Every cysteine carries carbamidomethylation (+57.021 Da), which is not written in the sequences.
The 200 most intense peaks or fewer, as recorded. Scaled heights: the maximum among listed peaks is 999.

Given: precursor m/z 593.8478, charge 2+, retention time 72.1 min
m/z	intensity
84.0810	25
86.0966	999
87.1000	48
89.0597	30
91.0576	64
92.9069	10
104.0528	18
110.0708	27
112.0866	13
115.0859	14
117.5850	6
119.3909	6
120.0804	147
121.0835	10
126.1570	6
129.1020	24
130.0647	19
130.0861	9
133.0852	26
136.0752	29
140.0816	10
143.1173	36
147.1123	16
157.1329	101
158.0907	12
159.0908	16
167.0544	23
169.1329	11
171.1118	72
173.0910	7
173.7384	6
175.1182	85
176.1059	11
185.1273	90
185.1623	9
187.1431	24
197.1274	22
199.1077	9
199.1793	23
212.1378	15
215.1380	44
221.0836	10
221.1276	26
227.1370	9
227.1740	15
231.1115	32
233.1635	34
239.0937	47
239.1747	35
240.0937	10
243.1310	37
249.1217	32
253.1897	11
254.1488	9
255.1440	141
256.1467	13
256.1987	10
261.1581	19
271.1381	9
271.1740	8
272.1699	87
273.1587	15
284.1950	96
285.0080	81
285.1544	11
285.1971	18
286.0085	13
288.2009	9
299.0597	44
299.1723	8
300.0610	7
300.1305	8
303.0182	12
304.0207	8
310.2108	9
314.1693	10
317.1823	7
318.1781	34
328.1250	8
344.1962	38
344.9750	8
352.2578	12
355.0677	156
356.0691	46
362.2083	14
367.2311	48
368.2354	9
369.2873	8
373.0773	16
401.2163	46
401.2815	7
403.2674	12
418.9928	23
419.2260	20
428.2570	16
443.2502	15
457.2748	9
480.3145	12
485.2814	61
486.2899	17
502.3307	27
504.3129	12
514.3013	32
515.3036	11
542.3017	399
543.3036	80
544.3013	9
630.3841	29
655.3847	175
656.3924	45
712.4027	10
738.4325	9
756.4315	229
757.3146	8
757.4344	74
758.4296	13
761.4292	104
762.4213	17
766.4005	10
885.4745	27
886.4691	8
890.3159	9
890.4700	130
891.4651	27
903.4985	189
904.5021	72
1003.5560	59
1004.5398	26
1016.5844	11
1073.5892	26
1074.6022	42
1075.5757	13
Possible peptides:
1) LGIFTIGGGVPR, secure, 99%
Modified residues: none | Calculated mass: 1185.6870 Da | Precursor mass error: -5.0 ppm | Explained intensity: 63% | Protein: Putative Deoxyhypusine synthase (NITMOv2_4302, A0A0K2GII3) | Residues: 262-273 | Taxon: Nitrospira moscoviensis | Measured neutral mass: 1185.681 Da
Interpreted peaks:
y1 175.1182
y2 272.1699
y4 428.2570
y5 485.2814
y6 542.3017
y7 655.3847
y8 756.4315
y9 903.4985
y10 1016.5844
b2 171.1118
b3 284.1950
y1-NH3 158.0907
y2-NH3 255.1440
y9-H2O++ 443.2502
b5-H2O 514.3013
a2 143.1173
a3 256.1987
VP-CO internal 169.1329
TI-CO internal 187.1431
VP internal 197.1274
TI internal 215.1380
FT-CO internal 221.1276
FT-H2O internal 231.1115
IF-CO internal 233.1635
FT internal 249.1217
GVP internal 254.1488
IF internal 261.1581
GGGV internal 271.1381
IGGG internal 285.1544
GIF internal 318.1781
IFT-H2O internal 344.1962
IFT internal 362.2083
GIFT internal 419.2260
imm(L/I) 86.0966
imm(R-NH3) 112.0866
imm(F) 120.0804
imm(L/I) isotope 87.1000
imm(F) isotope 121.0835
y2-NH3 isotope 256.1467
b3 isotope 285.1971
b5-H2O isotope 515.3036
y6 isotope 543.3036
y7 isotope 656.3924
y8 isotope 757.4344
y9 isotope 904.5021

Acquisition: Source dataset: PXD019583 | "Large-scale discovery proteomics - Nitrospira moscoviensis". This sample is of Nitrospira moscoviensis origin. Sample details: run type: fraction series; strain: M-1; genome: NZ_CP011801.1; material: cells; medium: NOB mineral salts medium with nitrite; setting: membrane bioreactor, steady state; extract: soluble protein fraction, high pH reversed-phase fractionated; fraction: high pH fraction 8. The protease here was trypsin. MS instrument: Q Exactive.